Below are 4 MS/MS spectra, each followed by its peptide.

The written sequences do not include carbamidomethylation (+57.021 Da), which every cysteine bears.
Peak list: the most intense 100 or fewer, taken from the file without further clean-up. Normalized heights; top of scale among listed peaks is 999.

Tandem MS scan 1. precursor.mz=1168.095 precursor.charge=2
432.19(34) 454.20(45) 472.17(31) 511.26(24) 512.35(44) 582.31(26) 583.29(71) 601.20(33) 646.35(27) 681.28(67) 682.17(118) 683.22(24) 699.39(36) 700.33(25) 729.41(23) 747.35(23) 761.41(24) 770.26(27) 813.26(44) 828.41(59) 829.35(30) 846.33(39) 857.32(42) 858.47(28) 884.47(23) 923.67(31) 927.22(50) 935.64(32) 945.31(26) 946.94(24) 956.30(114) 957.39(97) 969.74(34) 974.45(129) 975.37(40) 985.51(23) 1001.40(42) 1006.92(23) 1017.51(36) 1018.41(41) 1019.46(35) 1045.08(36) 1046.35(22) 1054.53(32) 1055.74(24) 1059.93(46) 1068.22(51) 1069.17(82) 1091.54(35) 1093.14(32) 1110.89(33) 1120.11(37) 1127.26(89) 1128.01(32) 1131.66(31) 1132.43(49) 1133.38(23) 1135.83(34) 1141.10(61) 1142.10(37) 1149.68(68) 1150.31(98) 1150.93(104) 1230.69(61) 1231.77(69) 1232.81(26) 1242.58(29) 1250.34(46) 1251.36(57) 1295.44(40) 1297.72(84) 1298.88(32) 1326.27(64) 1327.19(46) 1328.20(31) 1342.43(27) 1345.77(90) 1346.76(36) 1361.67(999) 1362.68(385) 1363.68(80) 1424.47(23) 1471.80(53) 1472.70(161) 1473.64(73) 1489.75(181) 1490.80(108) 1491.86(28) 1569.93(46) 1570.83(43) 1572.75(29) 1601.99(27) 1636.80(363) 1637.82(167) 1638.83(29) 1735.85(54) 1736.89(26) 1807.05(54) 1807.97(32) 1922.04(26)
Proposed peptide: QVSVDAVFQPNEM(ox)IDTIAITK (confidence 99%)
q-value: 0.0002
Explained peaks:
| m/z | ion |
|---|---|
| 432.19 | y4 |
| 511.26 | b5-H2O |
| 512.35 | b5-NH3 |
| 582.31 | b6-H2O |
| 583.29 | b6-NH3 |
| 646.35 | y6 |
| 699.39 | b7 |
| 761.41 | y7 |
| 828.41 | b8-H2O |
| 846.33 | b8 |
| 974.45 | b9 |
| 975.37 | b9 M+1 |
| 1297.72 | b12-NH3 |
| 1298.88 | b12-NH3 M+1 |
| 1361.67 | y12 |
| 1362.68 | y12 M+1 |
| 1471.80 | y13-H2O |
| 1472.70 | y13-NH3 |
| 1473.64 | y13-NH3 M+1 |
| 1489.75 | y13 |
| 1490.80 | y13 M+1 |
| 1636.80 | y14 |
| 1637.82 | y14 M+1 |
| 1735.85 | y15 |
| 1736.89 | y15 M+1 |
| 1807.05 | y16 |
| 1807.97 | y16 M+1 |
| 1922.04 | y17 |

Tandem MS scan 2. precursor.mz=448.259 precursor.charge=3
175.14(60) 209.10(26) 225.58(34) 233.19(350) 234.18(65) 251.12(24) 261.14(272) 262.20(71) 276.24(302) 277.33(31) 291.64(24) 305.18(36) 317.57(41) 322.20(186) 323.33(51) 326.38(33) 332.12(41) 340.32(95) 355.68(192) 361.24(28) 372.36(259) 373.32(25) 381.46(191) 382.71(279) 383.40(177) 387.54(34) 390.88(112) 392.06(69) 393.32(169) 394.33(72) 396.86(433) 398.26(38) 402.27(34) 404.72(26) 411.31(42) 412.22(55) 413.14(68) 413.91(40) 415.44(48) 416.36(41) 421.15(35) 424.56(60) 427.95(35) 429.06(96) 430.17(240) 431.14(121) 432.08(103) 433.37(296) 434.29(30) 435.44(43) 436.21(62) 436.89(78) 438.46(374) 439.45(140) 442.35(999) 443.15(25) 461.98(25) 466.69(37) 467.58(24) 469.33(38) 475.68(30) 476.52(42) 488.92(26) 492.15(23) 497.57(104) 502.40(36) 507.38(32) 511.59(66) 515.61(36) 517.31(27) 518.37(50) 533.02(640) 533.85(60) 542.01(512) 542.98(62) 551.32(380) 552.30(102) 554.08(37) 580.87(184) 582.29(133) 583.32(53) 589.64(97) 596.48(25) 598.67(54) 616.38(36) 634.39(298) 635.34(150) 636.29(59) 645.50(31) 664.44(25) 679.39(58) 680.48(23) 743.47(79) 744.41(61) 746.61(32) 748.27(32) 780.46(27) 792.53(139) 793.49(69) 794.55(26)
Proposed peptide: FLAHLPLTGAFR (confidence 99%)
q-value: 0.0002
Explained peaks:
| m/z | ion |
|---|---|
| 175.14 | y1 |
| 233.19 | a2 |
| 261.14 | b2 |
| 276.24 | y5++ |
| 322.20 | y2 |
| 340.32 | b6++ |
| 372.36 | y7-H2O++ |
| 381.46 | y7++ |
| 393.32 | y3 |
| 396.86 | b7++ |
| 442.35 | p-H2O+++ |
| 469.33 | b4 |
| 542.01 | y10++ |
| 551.32 | y5 |
| 552.30 | y5 M+1 |
| 582.29 | b5 |
| 583.32 | b5 M+1 |
| 664.44 | y6 |
| 679.39 | b6 |
| 680.48 | b6 M+1 |
| 792.53 | b7 |
| 793.49 | b7 M+1 |

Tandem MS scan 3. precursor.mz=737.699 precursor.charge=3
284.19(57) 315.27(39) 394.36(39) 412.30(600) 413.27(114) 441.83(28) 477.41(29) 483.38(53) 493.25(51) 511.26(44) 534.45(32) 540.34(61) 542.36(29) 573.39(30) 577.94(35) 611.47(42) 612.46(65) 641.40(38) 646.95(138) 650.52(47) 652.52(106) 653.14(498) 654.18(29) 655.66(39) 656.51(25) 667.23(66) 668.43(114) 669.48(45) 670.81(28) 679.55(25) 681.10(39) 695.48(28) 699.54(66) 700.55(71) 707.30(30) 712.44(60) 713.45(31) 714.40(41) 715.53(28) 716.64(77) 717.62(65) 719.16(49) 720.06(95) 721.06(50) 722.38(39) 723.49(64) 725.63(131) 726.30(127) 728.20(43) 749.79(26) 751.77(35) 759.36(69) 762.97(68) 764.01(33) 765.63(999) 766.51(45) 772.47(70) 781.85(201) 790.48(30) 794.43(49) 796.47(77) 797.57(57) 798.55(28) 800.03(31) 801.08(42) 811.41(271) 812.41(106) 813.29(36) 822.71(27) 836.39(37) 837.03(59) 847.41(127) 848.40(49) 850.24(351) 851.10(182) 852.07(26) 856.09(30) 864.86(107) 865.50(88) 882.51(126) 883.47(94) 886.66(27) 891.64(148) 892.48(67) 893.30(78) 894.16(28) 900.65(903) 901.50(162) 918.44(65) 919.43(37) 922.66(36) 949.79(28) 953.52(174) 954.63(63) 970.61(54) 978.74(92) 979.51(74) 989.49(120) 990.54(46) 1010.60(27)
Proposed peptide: QQQQQAVAAGGSSSSGAGAGAPPAK (confidence 99%)
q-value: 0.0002
Explained peaks:
| m/z | ion |
|---|---|
| 315.27 | y3 |
| 412.30 | y4 |
| 413.27 | y4 M+1 |
| 483.38 | y5 |
| 540.34 | y6 |
| 611.47 | y7 |
| 641.40 | b5 |
| 668.43 | y8 |
| 669.48 | y8 M+1 |
| 712.44 | b6 |
| 713.45 | b6 M+1 |
| 796.47 | y10 |
| 811.41 | b7 |
| 812.41 | b7 M+1 |
| 850.24 | y21++ |
| 864.86 | b20++ |
| 865.50 | b8-NH3 or y11-H2O |
| 882.51 | b8 |
| 883.47 | y11 |
| 891.64 | b21-H2O++ |
| 900.65 | b21++ |
| 953.52 | b9 |
| 954.63 | b9 M+1 |
| 970.61 | y12 |
| 1010.60 | b10 |

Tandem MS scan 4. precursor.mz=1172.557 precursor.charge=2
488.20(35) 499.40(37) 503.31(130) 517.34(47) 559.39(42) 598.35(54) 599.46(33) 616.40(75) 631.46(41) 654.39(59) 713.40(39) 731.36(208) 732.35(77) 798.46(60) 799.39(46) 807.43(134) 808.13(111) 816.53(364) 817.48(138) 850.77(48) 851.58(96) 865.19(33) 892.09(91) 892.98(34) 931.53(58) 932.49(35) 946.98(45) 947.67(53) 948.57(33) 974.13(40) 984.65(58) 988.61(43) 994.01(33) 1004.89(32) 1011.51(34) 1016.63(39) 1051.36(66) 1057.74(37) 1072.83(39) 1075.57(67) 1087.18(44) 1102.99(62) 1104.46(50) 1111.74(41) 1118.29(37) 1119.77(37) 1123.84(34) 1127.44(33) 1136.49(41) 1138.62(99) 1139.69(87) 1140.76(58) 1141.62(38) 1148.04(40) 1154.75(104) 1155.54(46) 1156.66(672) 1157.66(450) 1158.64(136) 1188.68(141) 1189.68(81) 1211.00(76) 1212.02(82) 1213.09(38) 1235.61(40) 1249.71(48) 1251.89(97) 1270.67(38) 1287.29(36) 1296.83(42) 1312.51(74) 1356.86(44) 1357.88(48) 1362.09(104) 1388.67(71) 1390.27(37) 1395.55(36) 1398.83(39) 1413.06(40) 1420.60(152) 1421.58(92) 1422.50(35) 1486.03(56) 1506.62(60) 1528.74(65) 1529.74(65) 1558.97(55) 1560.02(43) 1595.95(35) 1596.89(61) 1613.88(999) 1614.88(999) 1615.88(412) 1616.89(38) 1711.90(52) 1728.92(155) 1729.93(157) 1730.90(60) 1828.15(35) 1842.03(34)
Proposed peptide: TAACLVDPCSIPGADGQKPVCK (confidence 99%)
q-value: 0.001
Explained peaks:
| m/z | ion |
|---|---|
| 499.40 | b5-H2O |
| 503.31 | y4 |
| 517.34 | b5 |
| 598.35 | b6-H2O |
| 616.40 | b6 |
| 631.46 | y5 |
| 713.40 | b7-H2O |
| 731.36 | b7 |
| 732.35 | b7 M+1 |
| 807.43 | y15++ |
| 816.53 | y7 |
| 817.48 | y7 M+1 |
| 931.53 | y8 |
| 932.49 | y8 M+1 |
| 984.65 | y9-H2O |
| 988.61 | b9 |
| 1075.57 | b10 |
| 1138.62 | y11-H2O |
| 1139.69 | y11-H2O M+1 |
| 1156.66 | y11 |
| 1157.66 | y11 M+1 |
| 1188.68 | b11 |
| 1189.68 | b11 M+1 |
| 1356.86 | y13 |
| 1528.74 | b15 |
| 1529.74 | b15 M+1 |
| 1596.89 | y15-NH3 |
| 1613.88 | y15 |
| 1614.88 | y15 M+1 |
| 1711.90 | y16-NH3 |
| 1728.92 | y16 |
| 1729.93 | y16 M+1 |
| 1842.03 | b18 |

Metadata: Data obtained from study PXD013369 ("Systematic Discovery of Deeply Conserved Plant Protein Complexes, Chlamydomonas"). Source organism: Chlamydomonas reinhardtii. Proteins were subjected to digestion with trypsin. Low-resolution MS/MS; allow 0.5 m/z on fragment masses.